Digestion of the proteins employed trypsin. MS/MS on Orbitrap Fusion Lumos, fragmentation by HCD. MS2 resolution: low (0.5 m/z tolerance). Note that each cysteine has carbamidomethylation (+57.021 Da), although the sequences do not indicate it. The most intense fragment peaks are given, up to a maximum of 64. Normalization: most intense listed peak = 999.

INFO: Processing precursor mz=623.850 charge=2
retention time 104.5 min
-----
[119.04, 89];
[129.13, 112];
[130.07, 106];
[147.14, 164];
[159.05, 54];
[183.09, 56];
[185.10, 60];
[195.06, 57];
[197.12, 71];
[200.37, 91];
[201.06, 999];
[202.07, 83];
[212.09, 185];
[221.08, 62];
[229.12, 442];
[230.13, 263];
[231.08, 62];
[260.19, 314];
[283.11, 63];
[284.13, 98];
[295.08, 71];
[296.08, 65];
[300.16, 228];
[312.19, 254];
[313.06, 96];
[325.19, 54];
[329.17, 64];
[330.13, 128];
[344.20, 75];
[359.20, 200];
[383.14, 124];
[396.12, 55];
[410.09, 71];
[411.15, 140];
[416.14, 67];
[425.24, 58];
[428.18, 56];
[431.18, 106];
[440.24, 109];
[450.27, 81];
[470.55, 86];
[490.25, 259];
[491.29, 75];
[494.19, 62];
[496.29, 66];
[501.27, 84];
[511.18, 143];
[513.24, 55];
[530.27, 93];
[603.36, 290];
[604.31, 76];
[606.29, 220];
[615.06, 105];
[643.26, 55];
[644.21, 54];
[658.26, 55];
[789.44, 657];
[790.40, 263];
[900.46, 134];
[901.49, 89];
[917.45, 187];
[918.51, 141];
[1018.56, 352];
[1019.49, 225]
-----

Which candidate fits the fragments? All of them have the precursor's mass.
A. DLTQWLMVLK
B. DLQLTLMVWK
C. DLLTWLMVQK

Best fit: A
The matched b and y ions number 11 for A, 4 for B and 3 for C.

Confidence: 0.99
Ions assigned: 129.13 y1-H2O, 147.14 y1, 159.05 imm(W), 201.06 a2, 212.09 b2-NH3, 229.12 b2, 260.19 y2, 312.19 b3-H2O, 330.13 b3, 359.20 y3, 440.24 b4-H2O, 490.25 y4, 491.29 y4 M+1, 603.36 y5, 604.31 y5 M+1, 615.06 precursor-H2O^2+, 789.44 y6, 790.40 y6 M+1, 900.46 y7-NH3, 901.49 y7-NH3 M+1, 917.45 y7, 918.51 y7 M+1, 1018.56 y8, 1019.49 y8 M+1